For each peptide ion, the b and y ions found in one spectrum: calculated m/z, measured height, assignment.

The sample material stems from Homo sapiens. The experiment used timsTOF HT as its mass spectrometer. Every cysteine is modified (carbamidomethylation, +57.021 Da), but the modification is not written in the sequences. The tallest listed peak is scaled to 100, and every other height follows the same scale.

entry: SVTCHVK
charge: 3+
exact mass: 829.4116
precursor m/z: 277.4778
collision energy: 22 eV
mz  Int.  ion
246.1812  30  y2
288.1554  32  b3
383.2401  100  y3
543.2708  14  y4
644.3185  37  y5

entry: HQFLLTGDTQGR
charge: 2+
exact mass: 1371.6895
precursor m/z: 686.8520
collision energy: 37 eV
mz  Int.  ion
266.1248  37  b2
360.1990  14  y3
413.1932  39  b3
461.2467  40  y4
526.2772  45  b4
576.2736  9  y5
633.2951  45  y6
639.3613  31  b5
734.3428  36  y7
740.4090  16  b6
797.4305  5  b7
847.4268  28  y8
912.4574  5  b8
960.5109  47  y9
1013.5051  4  b9
1107.5793  100  y10
1141.5636  4  b10
1198.5851  7  b11
1235.6379  24  y11

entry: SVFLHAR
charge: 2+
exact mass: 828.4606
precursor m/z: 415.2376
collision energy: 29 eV
mz  Int.  ion
246.1561  33  y2
334.1761  18  b3
383.2150  100  y3
496.2990  38  y4
643.3674  70  y5
742.4359  18  y6

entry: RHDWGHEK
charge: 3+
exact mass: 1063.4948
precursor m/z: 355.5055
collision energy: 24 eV
mz  Int.  ion
276.1554  22  y2
294.1673  27  b2
298.1404  45  b4²⁺
326.6512  15  b5²⁺
386.1747  26  y6²⁺
409.1942  100  b3
413.2143  27  y3
454.7041  34  y7²⁺
459.7019  50  b7²⁺
470.2358  46  y4
595.2736  27  b4
652.2950  99  b5
656.3151  29  y5
771.3420  21  y6
789.3539  26  b6

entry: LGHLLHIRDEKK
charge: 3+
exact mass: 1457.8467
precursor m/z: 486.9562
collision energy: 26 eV
mz  Int.  ion
275.2078  31  y2
308.1717  60  b3
463.2643  60  y7²⁺
519.8063  76  y8²⁺
528.3091  73  b9²⁺
534.3398  24  b5
576.3484  100  y9²⁺
592.8304  43  b10²⁺
656.8779  68  b11²⁺
671.3987  37  b6
673.3886  77  y11²⁺
675.3784  27  y5
788.4625  39  y6
925.5214  40  y7
1038.6055  23  y8